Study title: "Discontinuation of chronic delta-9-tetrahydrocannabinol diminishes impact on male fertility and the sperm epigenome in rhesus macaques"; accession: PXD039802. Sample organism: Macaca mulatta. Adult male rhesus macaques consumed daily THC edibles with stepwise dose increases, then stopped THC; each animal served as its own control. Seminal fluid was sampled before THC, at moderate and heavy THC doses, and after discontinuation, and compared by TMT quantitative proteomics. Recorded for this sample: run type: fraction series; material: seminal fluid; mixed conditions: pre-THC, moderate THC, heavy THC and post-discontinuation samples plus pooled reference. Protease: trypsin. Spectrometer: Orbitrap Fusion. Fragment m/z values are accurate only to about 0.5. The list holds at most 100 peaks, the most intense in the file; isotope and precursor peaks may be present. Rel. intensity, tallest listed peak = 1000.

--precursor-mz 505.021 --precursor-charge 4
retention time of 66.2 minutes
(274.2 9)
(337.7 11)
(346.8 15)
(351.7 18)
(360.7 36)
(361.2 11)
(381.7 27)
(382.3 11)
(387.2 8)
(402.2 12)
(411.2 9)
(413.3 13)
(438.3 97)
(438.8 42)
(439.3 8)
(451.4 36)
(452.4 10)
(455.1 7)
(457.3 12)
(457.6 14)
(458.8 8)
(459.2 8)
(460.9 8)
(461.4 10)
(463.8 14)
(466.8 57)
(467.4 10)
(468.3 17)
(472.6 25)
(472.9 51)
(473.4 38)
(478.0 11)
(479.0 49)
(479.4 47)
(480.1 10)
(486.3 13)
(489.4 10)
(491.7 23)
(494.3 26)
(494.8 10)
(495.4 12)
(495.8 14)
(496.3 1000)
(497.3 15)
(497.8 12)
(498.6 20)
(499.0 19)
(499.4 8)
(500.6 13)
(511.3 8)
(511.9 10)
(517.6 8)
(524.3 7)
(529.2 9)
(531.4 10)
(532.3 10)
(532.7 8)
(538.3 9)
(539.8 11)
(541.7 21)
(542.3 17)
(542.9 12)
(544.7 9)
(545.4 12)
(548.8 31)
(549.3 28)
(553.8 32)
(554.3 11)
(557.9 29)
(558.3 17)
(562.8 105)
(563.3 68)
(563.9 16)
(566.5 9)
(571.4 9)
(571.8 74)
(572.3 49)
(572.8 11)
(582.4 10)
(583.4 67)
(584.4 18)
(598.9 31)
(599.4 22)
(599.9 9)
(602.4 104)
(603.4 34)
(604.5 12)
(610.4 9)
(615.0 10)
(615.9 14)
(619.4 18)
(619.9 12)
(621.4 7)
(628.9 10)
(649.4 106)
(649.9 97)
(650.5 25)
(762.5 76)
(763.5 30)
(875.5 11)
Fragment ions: y6 (602.4) | y7 +C[+57.0215] (762.5) | y8²⁺ +I (438.3) | y11²⁺ +LAH (598.9) | y12²⁺ +T (649.4) | b2 +[+304.2071]-YD (583.4) | b7-H2O²⁺ (562.8) | b2 isotope (584.4) | y6 isotope (603.4) | y7 isotope (763.5)
Suggested sequence: [+304.2071]-YDHTLAHIC[+57.0215]GGTLVR
Reliability: 99%
Other possibilities: none in contention
Mods: a TMTpro tag on the N-terminus and carbamidomethylation on C9
Formula: C82[13C]7H142N24[15N]2O25S
Theoretical neutral mass: 2016.0536 Da
Explained intensity: 20%
Bond coverage: 6 of 14
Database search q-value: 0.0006
From protein: Transmembrane serine protease 12 (TMPRSS12, F6X231)
Location: 99-113
Protein's organism: Macaca mulatta